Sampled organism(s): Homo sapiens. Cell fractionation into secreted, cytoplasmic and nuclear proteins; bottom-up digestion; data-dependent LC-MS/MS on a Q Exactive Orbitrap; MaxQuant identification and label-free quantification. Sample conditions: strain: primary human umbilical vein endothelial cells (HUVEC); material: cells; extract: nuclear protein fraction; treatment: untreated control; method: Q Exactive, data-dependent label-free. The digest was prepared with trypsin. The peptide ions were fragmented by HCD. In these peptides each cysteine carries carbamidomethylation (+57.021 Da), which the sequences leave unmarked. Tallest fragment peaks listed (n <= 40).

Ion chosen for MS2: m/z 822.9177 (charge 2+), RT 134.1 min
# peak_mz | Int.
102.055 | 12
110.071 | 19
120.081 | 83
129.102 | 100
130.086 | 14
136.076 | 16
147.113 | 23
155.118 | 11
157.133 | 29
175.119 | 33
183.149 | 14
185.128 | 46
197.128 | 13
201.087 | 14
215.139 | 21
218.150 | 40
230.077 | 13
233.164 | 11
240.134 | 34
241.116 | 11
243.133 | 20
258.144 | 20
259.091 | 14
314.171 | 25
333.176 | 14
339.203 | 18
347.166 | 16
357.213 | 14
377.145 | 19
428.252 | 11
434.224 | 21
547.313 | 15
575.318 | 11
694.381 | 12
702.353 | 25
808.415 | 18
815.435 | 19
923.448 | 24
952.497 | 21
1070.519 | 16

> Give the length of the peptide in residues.
Peptide length = 14 residues.

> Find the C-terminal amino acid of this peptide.
K = lysine.

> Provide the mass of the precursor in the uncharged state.
Taking the proton mass 1.00728 off the m/z and then multiplying by 2 gives 1643.821 Da.

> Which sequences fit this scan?
KEVAFFN[Deamidated]NFLTDAK (0.90); or KEVAFFNN[Deamidated]FLTDAK (0.10)
Same sequence; the site is what is uncertain.

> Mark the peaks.
imm(E) (102.055), imm(F) (120.081), y1-H2O (129.102), y1-NH3 (130.086), y1 (147.113), internal LT-H2O (197.128), internal LT (215.139), y2 (218.150), internal N[Deamidated]N (230.077), b2-H2O (240.134), b2-NH3 (241.116), b2 (258.144), y3 (333.176), b3-H2O (339.203), b3 (357.213), internal FN[Deamidated]N (377.145), b4 (428.252), y4 (434.224), y5 (547.313), b5 (575.318), y6 (694.381), y7 (808.415), y8 (923.448), y9 (1070.519)

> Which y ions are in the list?
y1, y2, y3, y4, y5, y6, y7, y8 and y9.

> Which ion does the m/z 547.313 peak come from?
m/z 547.313 is y5: the last 5 residues (LTDAK), charge 1+.

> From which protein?
Serrate RNA effector molecule homolog (SRRT, Q9BXP5), residues 745 to 758.